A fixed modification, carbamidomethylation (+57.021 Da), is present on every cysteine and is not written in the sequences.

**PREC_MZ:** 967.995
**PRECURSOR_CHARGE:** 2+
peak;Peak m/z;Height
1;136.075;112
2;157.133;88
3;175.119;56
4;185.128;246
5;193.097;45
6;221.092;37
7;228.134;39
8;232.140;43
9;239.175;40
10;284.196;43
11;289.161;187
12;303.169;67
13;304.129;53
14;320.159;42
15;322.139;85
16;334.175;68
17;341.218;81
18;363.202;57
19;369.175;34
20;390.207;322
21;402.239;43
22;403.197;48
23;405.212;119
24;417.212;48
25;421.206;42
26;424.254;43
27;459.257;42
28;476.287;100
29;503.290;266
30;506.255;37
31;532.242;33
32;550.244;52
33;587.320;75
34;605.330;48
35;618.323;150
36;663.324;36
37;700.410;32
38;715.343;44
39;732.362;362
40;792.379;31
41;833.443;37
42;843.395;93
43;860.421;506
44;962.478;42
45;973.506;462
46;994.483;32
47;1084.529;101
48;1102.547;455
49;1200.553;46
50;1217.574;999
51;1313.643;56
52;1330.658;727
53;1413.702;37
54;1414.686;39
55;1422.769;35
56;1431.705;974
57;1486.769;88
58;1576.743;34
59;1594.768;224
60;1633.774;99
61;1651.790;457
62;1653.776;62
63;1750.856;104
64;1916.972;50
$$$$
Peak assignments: 136.08 -> Y immonium, 157.13 -> a_2, 175.12 -> y_1, 185.13 -> b_2, 193.10 -> int(GY-CO), 221.09 -> int(GY), 228.13 -> int(AVG), 232.14 -> y_2, 284.20 -> b_3, 289.16 -> y_3, 304.13 -> int(GYT-H2O), 320.16 -> int(VGY), 322.14 -> int(GYT), 341.22 -> b_4, 390.21 -> y_4, 421.21 -> int(VGYT), 503.29 -> y_5, 587.32 -> b_6-H2O, 605.33 -> b_6, 618.32 -> y_6, 715.34 -> y_7-NH3, 732.36 -> y_7, 833.44 -> b_8, 843.40 -> y_8-NH3, 860.42 -> y_8, 962.48 -> b_9, 973.51 -> y_9, 1084.53 -> y_10-H2O, 1102.55 -> y_10, 1200.55 -> y_11-NH3, 1217.57 -> y_11, 1330.66 -> y_12, 1413.70 -> y_13-H2O, 1414.69 -> b_13-H2O, 1431.71 -> y_13, 1594.77 -> y_14, 1633.77 -> y_15-H2O, 1651.79 -> y_15, 1750.86 -> y_16
Peptide call: LAVGYTLDELQNDITGGR
Est. probability: 99%
Other candidates: none close
Mods: none
Source protein: Carbamoyl phosphate synthase large chain (carB, P38100)
Organism: Pseudomonas aeruginosa
Measured neutral mass: 1933.975 Da

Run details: The sample was prepared from Pseudomonas aeruginosa BWHPSA046. Sample conditions: strain: PAO1; material: total cell lysate; extract: streptavidin enrichment of desthiobiotin-clicked proteins. Enzyme: trypsin. Instrument for these spectra: Q Exactive Plus. The software merged each recognised isotope cluster into one peak at charge 1.